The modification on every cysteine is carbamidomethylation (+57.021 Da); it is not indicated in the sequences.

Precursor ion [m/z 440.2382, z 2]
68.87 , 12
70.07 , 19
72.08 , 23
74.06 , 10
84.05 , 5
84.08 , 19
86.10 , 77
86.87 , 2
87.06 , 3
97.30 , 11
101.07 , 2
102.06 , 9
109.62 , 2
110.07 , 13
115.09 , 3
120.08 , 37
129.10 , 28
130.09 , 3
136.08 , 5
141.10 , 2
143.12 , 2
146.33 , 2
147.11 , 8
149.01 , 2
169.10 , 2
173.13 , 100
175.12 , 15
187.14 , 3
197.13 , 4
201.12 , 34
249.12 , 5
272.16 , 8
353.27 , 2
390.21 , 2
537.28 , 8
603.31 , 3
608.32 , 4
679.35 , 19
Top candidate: SIAAFQSR
Match confidence: 0.98
Modified residues: none
Molecular formula: C38H62N12O12
Precursor mass error: +0.9 ppm
Share of listed intensity explained: 61%
Bonds covered: 5 of 7
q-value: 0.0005
Stretches of unproven order: S1-I2, Q6-S7
Marked peaks: 175.12 y1+, 390.21 y3+, 537.28 y4+, 608.32 y5+, 679.35 y6+, 201.12 b2+, 272.16 b3+, 173.13 a2+, 84.05 imm. Q-NH3, 86.10 imm. L/I, 101.07 imm. Q, 120.08 imm. F

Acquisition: The proteins underwent trypsin digestion. Spectrometer: Q Exactive.